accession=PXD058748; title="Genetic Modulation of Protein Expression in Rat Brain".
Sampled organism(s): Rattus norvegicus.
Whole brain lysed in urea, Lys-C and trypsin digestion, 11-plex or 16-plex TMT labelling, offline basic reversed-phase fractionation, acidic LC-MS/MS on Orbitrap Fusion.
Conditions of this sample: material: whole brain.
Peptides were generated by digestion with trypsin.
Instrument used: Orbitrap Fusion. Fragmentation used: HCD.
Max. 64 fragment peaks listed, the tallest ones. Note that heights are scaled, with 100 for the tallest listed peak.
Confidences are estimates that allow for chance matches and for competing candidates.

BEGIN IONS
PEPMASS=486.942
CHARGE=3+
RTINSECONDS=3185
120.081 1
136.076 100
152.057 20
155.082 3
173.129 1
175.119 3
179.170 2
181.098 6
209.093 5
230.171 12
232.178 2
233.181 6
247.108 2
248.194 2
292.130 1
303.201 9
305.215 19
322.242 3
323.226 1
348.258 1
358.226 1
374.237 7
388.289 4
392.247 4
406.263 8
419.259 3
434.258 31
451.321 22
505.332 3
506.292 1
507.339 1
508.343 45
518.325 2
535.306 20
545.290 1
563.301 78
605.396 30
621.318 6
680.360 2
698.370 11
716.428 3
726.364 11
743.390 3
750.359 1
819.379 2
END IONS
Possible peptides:
  [TMTpro]-EEYQPGK[TMTpro] (probable)
Modifications: a TMTpro tag on the N-terminus and a TMTpro tag on K7
Calculated mass: 1457.8011 Da
Cleavages seen: 6 of 6
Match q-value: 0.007
Neutral mass: 1457.804 Da
Ion assignments: 136.08 is Imm-Y | 563.30 is b2 | 508.34 is y2 | 434.26 is b1 | 605.40 is y3 | 451.32 is y1 | 535.31 is a2 | 305.22 is whole tag | 698.37 is a3 | 726.36 is b3 | 303.20 is y3^2 | 406.26 is a1 | 155.08 is PG internal | 716.43 is y4-NH3 | 545.29 is b2-H2O | 292.13 is YQ internal